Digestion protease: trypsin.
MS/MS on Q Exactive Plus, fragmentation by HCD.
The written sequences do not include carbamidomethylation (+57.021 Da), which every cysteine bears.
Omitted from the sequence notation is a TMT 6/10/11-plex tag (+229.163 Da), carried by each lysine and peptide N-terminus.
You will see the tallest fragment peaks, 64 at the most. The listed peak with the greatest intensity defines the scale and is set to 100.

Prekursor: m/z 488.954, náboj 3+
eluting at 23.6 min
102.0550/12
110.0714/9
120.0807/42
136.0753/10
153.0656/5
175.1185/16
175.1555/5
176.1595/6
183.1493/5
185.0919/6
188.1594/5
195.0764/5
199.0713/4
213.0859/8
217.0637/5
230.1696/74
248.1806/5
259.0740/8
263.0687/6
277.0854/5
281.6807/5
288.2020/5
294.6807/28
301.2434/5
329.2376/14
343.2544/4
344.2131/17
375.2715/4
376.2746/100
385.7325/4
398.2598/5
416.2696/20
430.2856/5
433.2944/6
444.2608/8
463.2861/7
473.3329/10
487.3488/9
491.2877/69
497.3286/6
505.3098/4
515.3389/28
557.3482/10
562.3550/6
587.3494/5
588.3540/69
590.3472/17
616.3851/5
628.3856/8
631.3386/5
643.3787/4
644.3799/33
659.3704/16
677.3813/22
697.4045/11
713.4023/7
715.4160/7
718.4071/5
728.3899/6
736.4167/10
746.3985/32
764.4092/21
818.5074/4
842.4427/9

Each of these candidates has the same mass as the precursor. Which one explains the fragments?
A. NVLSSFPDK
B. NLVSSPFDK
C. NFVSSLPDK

Candidate C: NFVSSLPDK. In terms of matched b and y ions, the counts are 4 for A, 2 for B and 7 for C.

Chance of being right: 0.99
Matched peaks:
y(1): 376.2746
tag ion: 230.1696
y(3): 588.3540
immonium F: 120.0807
b(5)-H2O: 746.3985
y(3)^2: 294.6807
b(4): 677.3813
b(5): 764.4092
b(1): 344.2131
b(3): 590.3472
b(4)-H2O: 659.3704
a(5): 736.4167
int PD: 213.0859
a(2): 463.2861
int PD-CO: 185.0919
a(3): 562.3550
y(5)-H2O^2: 385.7325